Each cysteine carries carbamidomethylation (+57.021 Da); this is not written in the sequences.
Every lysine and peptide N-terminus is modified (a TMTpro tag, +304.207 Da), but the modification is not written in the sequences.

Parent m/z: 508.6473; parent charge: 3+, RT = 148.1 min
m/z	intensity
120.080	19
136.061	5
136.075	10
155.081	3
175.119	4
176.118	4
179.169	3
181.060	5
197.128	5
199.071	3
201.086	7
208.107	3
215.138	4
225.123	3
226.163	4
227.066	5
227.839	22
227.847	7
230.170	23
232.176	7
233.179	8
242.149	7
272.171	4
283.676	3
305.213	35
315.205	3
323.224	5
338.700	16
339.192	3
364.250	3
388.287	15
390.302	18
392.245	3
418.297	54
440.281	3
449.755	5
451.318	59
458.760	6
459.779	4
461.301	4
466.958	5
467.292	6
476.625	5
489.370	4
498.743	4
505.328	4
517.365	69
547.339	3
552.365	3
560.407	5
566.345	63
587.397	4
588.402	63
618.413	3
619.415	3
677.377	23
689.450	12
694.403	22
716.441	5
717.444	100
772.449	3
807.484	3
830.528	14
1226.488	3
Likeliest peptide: IVAELQDK
Match confidence: almost certain
Mass error: -1.0 ppm | Matched intensity: 70% | Cleavages seen: 7 of 7 | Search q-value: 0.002 | Measured neutral mass: 1522.920 Da | Order not fixed by the main ion series: none
Fragment matches:
120.080	19	?
136.061	5	?
136.075	10	?
155.081	3	?
175.119	4	?
176.118	4	?
179.169	3	?
181.060	5	?
197.128	5	?
199.071	3	?
201.086	7	internal-AE
208.107	3	?
215.138	4	?
225.123	3	?
226.163	4	y1++
227.066	5	?
227.839	22	?
227.847	7	?
230.170	23	?
232.176	7	?
233.179	8	?
242.149	7	internal-LQ
272.171	4	?
283.676	3	y2++
305.213	35	whole tag
315.205	3	?
323.224	5	?
338.700	16	y3-H2O++
339.192	3	y3-NH3++
364.250	3	?
388.287	15	?
390.302	18	a1
392.245	3	?
418.297	54	b1
440.281	3	?
449.755	5	?
451.318	59	y1
458.760	6	?
459.779	4	?
461.301	4	?
466.958	5	?
467.292	6	?
476.625	5	?
489.370	4	a2
498.743	4	?
505.328	4	?
517.365	69	b2
547.339	3	?
552.365	3	?
560.407	5	a3
566.345	63	y2
587.397	4	?
588.402	63	b3
618.413	3	?
619.415	3	?
677.377	23	y3-NH3
689.450	12	a4
694.403	22	y3
716.441	5	?
717.444	100	b4
772.449	3	?
807.484	3	y4
830.528	14	b5
1226.488	3	?

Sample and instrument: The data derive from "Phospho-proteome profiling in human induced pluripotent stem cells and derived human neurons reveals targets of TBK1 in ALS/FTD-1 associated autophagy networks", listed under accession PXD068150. The origin of the sample is Homo sapiens. Conditions of this sample: method: TMTpro 18-plex, Orbitrap HCD MS2. Peptides were generated by digestion with trypsin. The method of fragmentation was HCD.